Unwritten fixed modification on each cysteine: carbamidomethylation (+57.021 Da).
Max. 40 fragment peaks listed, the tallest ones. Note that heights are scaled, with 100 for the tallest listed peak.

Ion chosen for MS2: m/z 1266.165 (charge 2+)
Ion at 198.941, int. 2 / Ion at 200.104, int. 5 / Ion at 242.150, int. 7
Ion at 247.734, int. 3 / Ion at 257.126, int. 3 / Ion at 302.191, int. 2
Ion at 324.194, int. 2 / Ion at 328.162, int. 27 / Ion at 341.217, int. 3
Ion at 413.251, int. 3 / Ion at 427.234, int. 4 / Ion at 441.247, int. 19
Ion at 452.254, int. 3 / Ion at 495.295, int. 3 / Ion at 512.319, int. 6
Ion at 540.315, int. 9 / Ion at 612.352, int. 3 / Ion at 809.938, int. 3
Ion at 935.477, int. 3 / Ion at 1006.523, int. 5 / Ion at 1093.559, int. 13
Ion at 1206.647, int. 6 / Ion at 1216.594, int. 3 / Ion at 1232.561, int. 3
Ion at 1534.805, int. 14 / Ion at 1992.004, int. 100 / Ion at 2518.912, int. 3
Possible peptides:
1. AQQIVPCTVSQLLSAVQAEDVFK: good, 90%
Molecular formula: C111H183N29O36S; Calculated mass: 2530.3101 Da; Matched intensity: 87%; Species: Danio rerio; Neutral mass: 2530.315 Da
Fragment assignments: b2 200.104; int. QI 242.150; int. QQ 257.126; b3 328.162; int. QIV 341.217; a4 413.251; b4 441.247; a5 512.319; b5 540.315; y8 935.477; y9 1006.523; y10 1093.559; y11 1206.647; y14 1534.805; y18 1992.004

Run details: The analysed material came from Danio rerio. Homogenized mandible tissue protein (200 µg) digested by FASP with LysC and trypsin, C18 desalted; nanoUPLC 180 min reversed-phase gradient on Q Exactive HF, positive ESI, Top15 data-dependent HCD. The sample: material: regenerating mandible tissue. Protein digestion was performed with trypsin. Instrument: Q Exactive HF. Where isotope peaks gave a fragment's charge, it was converted to its singly charged m/z.